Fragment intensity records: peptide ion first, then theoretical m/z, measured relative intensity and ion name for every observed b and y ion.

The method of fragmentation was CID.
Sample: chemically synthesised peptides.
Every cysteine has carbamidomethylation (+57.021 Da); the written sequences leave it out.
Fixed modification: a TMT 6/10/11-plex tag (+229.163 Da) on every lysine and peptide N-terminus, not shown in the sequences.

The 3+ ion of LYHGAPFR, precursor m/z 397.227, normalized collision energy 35
{175.119, 9} [y1]
{210.124, 6} [y3^2]
{245.642, 1} [y4^2]
{322.187, 78} [y2]
{343.254, 18} [b1]
{350.703, 100} [b4^2]
{386.221, 80} [b5^2]
{419.240, 68} [y3]
{424.214, 1} [y7^2]
{434.748, 2} [b6^2]
{490.277, 16} [y4]
{506.318, 65} [b2]
{508.282, 9} [b7^2]
{547.299, 87} [y5]
{643.377, 2} [b3]
{771.435, 3} [b5]

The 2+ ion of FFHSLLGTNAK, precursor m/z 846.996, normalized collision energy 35
{376.276, 87} [y1]
{377.239, 100} [b1]
{416.758, 5} [y6^2]
{447.313, 10} [y2]
{473.300, 7} [y7^2]
{487.787, 3} [b6^2]
{516.816, 3} [y8^2]
{524.307, 32} [b2]
{561.356, 10} [y3]
{566.821, 2} [b8^2]
{585.346, 13} [y9^2]
{658.880, 10} [y10^2]
{659.361, 13} [b10^2]
{661.366, 22} [b3]
{662.403, 18} [y4]
{719.425, 45} [y5]
{748.398, 20} [b4]
{832.509, 40} [y6]
{861.482, 12} [b5]
{945.593, 13} [y7]
{974.566, 28} [b6]
{1031.588, 7} [b7]
{1032.625, 30} [y8]
{1132.635, 2} [b8]
{1169.684, 20} [y9]
{1246.678, 7} [b9]
{1316.752, 18} [y10]
{1317.715, 65} [b10]

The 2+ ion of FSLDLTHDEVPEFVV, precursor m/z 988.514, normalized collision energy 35
{464.271, 2} [b2]
{577.355, 1} [b3]
{579.803, 5} [b8^2]
{590.318, 27} [y5]
{644.325, 20} [b9^2]
{689.387, 4} [y6]
{692.382, 10} [b4]
{693.859, 50} [b10^2]
{742.385, 5} [b11^2]
{756.883, 1} [y13^2]
{805.466, 3} [b5]
{806.906, 13} [b12^2]
{818.429, 1} [y7]
{880.441, 54} [b13^2]
{906.513, 8} [b6]
{929.975, 100} [b14^2]
{933.456, 5} [y8]
{1043.572, 3} [b7]
{1070.515, 2} [y9]
{1158.599, 6} [b8]
{1171.563, 2} [y10]
{1287.642, 8} [b9]
{1386.710, 76} [b10]
{1399.674, 1} [y12]

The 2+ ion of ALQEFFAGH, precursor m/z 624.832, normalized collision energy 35
{213.098, 22} [y2]
{284.135, 15} [y3]
{301.207, 5} [b1]
{414.291, 7} [b2]
{431.204, 15} [y4]
{474.732, 2} [y8^2]
{542.350, 12} [b3]
{578.272, 20} [y5]
{671.393, 37} [b4]
{707.315, 3} [y6]
{818.461, 46} [b5]
{835.373, 4} [y7]
{948.457, 4} [y8]
{965.529, 47} [b6]
{1036.567, 66} [b7]
{1093.588, 100} [b8]

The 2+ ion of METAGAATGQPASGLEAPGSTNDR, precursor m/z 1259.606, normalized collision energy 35
{404.189, 2} [y3]
{490.253, 18} [b2]
{505.237, 1} [y4]
{591.301, 13} [b3]
{592.269, 3} [y5]
{637.802, 2} [y13^2]
{649.290, 6} [y6]
{662.338, 17} [b4]
{686.329, 3} [y14^2]
{719.360, 28} [b5]
{746.343, 60} [y7]
{790.397, 39} [b6]
{817.380, 48} [y8]
{861.434, 41} [b7]
{928.940, 3} [y20^2]
{946.422, 10} [y9]
{962.481, 18} [b8]
{1019.503, 13} [b9]
{1059.506, 7} [y10]
{1116.528, 19} [y11]
{1147.562, 100} [b10]
{1203.560, 23} [y12]
{1244.614, 5} [b11]
{1274.597, 3} [y13]
{1315.651, 14} [b12]
{1371.650, 92} [y14]
{1402.683, 7} [b13]
{1459.705, 3} [b14]
{1499.708, 4} [y15]
{1556.730, 30} [y16]
{1572.789, 13} [b15]
{1657.778, 25} [y17]
{1701.832, 37} [b16]
{1728.815, 23} [y18]
{1772.869, 31} [b17]
{1799.852, 5} [y19]
{1856.873, 19} [y20]
{1927.910, 9} [y21]

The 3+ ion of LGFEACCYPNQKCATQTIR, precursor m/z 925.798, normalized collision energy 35
{343.254, 11} [b1]
{389.251, 4} [y3]
{400.276, 9} [b2]
{517.309, 5} [y4]
{547.344, 16} [b3]
{603.845, 5} [y8^2]
{618.357, 9} [y5]
{667.874, 7} [y9^2]
{676.387, 51} [b4]
{689.394, 11} [y6]
{724.896, 4} [y10^2]
{747.424, 23} [b5]
{773.422, 89} [y11^2]
{849.425, 25} [y7]
{854.954, 25} [y12^2]
{907.455, 16} [b6]
{934.969, 7} [y13^2]
{963.984, 19} [b12^2]
{1014.984, 14} [y14^2]
{1043.999, 11} [b13^2]
{1050.503, 77} [y15^2]
{1067.485, 28} [b7]
{1079.518, 18} [b14^2]
{1115.024, 28} [y16^2]
{1130.042, 19} [b15^2]
{1188.558, 21} [y17^2]
{1194.071, 25} [b16^2]
{1206.683, 12} [y8]
{1217.069, 100} [y18^2]
{1230.548, 42} [b8]
{1244.595, 19} [b17^2]
{1301.137, 32} [b18^2]
{1334.741, 4} [y9]
{1441.644, 5} [b10]
{1448.784, 5} [y10]
{1545.837, 25} [y11]
{1569.703, 4} [b11]
{1708.900, 4} [y12]

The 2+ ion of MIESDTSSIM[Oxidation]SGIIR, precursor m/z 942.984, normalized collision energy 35
{361.211, 18} [b1]
{401.287, 2} [y3]
{446.750, 4} [y8^2]
{458.309, 7} [y4]
{474.295, 20} [b2]
{490.266, 1} [y9^2]
{545.341, 7} [y5]
{598.303, 1} [y11^2]
{603.337, 36} [b3]
{641.819, 1} [y12^2]
{690.369, 11} [b4]
{692.376, 4} [y6]
{706.340, 2} [y13^2]
{762.882, 1} [y14^2]
{805.396, 100} [b5]
{892.492, 17} [y8]
{906.444, 17} [b6]
{979.524, 7} [y9]
{993.476, 9} [b7]
{1080.572, 67} [y10]
{1193.592, 8} [b9]
{1195.599, 8} [y11]
{1282.631, 29} [y12]
{1340.628, 5} [b10]
{1411.673, 18} [y13]
{1427.660, 2} [b11]
{1484.681, 2} [b12]
{1524.757, 14} [y14]
{1597.765, 4} [b13]
{1710.849, 10} [b14]

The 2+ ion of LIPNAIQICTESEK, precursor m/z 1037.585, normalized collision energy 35
{343.254, 26} [b1]
{376.276, 9} [y1]
{456.338, 52} [b2]
{505.318, 3} [y2]
{592.350, 14} [y3]
{667.434, 5} [b4]
{668.853, 2} [y9^2]
{721.393, 6} [y4]
{738.471, 12} [b5]
{761.393, 1} [y11^2]
{809.919, 10} [y12^2]
{822.441, 8} [y5]
{851.555, 15} [b6]
{866.461, 7} [y13^2]
{979.614, 15} [b7]
{982.471, 29} [y6]
{1092.698, 11} [b8]
{1095.555, 18} [y7]
{1223.614, 24} [y8]
{1252.729, 2} [b9]
{1336.698, 14} [y9]
{1353.776, 2} [b10]
{1407.735, 6} [y10]
{1482.819, 5} [b11]
{1521.778, 3} [y11]
{1569.851, 1} [b12]
{1618.831, 100} [y12]
{1698.893, 4} [b13]
{1731.915, 7} [y13]

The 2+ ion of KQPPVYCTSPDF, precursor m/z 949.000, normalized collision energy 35
{378.166, 12} [y3]
{465.198, 4} [y4]
{586.366, 14} [b6^2]
{587.428, 18} [b1]
{666.381, 20} [b7^2]
{715.487, 43} [b2]
{716.905, 33} [b8^2]
{726.276, 3} [y6]
{760.421, 88} [b9^2]
{812.539, 4} [b3]
{866.461, 100} [b11^2]
{889.340, 4} [y7]
{1008.661, 20} [b5]
{1085.461, 1} [y9]
{1171.724, 14} [b6]
{1182.514, 22} [y10]
{1331.755, 5} [b7]
{1432.802, 7} [b8]
{1519.834, 12} [b9]

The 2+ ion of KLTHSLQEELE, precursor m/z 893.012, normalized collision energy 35
{513.329, 4} [b5^2]
{569.871, 7} [b6^2]
{587.428, 5} [b1]
{633.900, 17} [b7^2]
{698.422, 33} [b8^2]
{700.512, 5} [b2]
{762.943, 100} [b9^2]
{801.560, 5} [b3]
{819.485, 63} [b10^2]
{938.619, 8} [b4]
{984.463, 2} [y8]
{1025.651, 3} [b5]
{1085.511, 2} [y9]
{1138.735, 5} [b6]
{1198.595, 2} [y10]
{1266.793, 2} [b7]

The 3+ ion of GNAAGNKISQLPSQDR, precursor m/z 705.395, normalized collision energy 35
{358.190, 6} [y6^2]
{401.235, 12} [b2]
{472.272, 12} [b3]
{505.237, 25} [y4]
{522.278, 12} [y9^2]
{536.319, 25} [b7^2]
{543.309, 19} [b4]
{592.861, 50} [b8^2]
{600.330, 12} [b5]
{602.289, 44} [y5]
{636.377, 31} [b9^2]
{714.373, 12} [b6]
{715.373, 12} [y6]
{756.949, 75} [b11^2]
{757.928, 19} [y11^2]
{786.439, 25} [y12^2]
{821.957, 19} [y13^2]
{843.432, 19} [y7]
{848.991, 12} [b13^2]
{857.476, 19} [y14^2]
{914.497, 19} [y15^2]
{930.464, 31} [y8]
{970.534, 100} [b15^2]
{1043.548, 12} [y9]

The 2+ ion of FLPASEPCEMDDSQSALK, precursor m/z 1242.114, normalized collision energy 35
{376.276, 19} [y1]
{377.239, 33} [b1]
{489.360, 18} [y2]
{490.323, 77} [b2]
{560.397, 12} [y3]
{587.375, 5} [b3]
{647.429, 18} [y4]
{658.413, 20} [b4]
{745.445, 21} [b5]
{775.488, 5} [y5]
{805.374, 10} [y12^2]
{862.520, 100} [y6]
{874.487, 84} [b6]
{913.411, 1} [y14^2]
{971.540, 3} [b7]
{977.547, 60} [y7]
{1092.573, 19} [y8]
{1131.571, 5} [b8]
{1223.614, 13} [y9]
{1260.613, 10} [b9]
{1352.656, 8} [y10]
{1391.654, 6} [b10]
{1506.681, 27} [b11]
{1512.687, 4} [y11]
{1609.740, 99} [y12]
{1621.708, 34} [b12]
{1708.740, 2} [b13]
{1738.782, 6} [y13]
{1825.815, 11} [y14]
{1836.798, 3} [b14]
{1896.852, 6} [y15]
{1923.830, 2} [b15]
{1993.904, 43} [y16]
{1994.867, 82} [b16]

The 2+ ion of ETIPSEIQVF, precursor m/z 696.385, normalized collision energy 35
{265.155, 8} [y2]
{393.213, 8} [y3]
{506.297, 12} [y4]
{573.345, 100} [b3]
{819.425, 68} [y7]
{886.472, 28} [b6]
{999.556, 28} [b7]
{1127.615, 28} [b8]

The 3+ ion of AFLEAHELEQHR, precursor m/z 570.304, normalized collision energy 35
{175.119, 8} [y1]
{301.207, 2} [b1]
{312.178, 6} [y2]
{406.206, 2} [y6^2]
{440.236, 25} [y3]
{448.276, 6} [b2]
{449.753, 54} [b6^2]
{474.736, 40} [y7^2]
{510.254, 49} [y8^2]
{514.274, 100} [b7^2]
{631.318, 1} [y10^2]
{635.337, 25} [b9^2]
{682.363, 66} [y5]
{690.402, 81} [b4]
{699.367, 20} [b10^2]
{704.852, 2} [y11^2]
{761.440, 76} [b5]
{767.896, 16} [b11^2]
{811.406, 61} [y6]
{898.498, 3} [b6]
{948.465, 6} [y7]
{1019.502, 1} [y8]
{1027.541, 1} [b7]